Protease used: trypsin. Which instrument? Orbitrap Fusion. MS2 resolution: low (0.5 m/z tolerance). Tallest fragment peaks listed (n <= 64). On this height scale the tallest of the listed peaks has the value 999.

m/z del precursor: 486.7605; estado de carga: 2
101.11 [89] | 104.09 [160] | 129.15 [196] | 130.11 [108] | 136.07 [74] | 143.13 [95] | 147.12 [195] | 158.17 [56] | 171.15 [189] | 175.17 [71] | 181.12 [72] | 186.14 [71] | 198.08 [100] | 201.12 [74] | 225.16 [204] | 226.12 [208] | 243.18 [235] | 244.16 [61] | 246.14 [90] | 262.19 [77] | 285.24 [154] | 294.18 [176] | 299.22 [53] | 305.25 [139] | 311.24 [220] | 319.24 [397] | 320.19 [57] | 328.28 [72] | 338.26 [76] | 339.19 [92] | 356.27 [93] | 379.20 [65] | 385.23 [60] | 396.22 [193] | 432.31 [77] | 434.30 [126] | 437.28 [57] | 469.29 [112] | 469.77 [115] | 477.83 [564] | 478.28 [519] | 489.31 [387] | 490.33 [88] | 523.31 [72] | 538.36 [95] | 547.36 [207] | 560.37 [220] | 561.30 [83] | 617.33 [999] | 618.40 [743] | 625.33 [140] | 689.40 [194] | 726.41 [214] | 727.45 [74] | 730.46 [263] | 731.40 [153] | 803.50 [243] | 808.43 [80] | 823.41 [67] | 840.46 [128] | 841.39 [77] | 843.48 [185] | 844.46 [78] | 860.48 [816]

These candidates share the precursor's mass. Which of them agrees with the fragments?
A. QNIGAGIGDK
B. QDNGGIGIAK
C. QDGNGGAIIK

Best fit: A

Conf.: 99%
Interpreted peaks: 101.11 a1+, 129.15 y1-H2O+, 147.12 y1+, 225.16 b2-H2O+, 226.12 b2-NH3+, 243.18 b2+, 262.19 y2+, 319.24 y3+, 328.28 a3+, 338.26 b3-H2O+, 339.19 b3-NH3+, 356.27 b3+, 385.23 a4+, 396.22 b4-NH3+, 432.31 y4+, 477.83 prec-H2O++, 489.31 y5+, 490.33 y5+ isotope, 523.31 b6-H2O+, 560.37 y6+, 561.30 y6+ isotope, 617.33 y7+, 730.46 y8+, 731.40 y8+ isotope, 808.43 b9-H2O+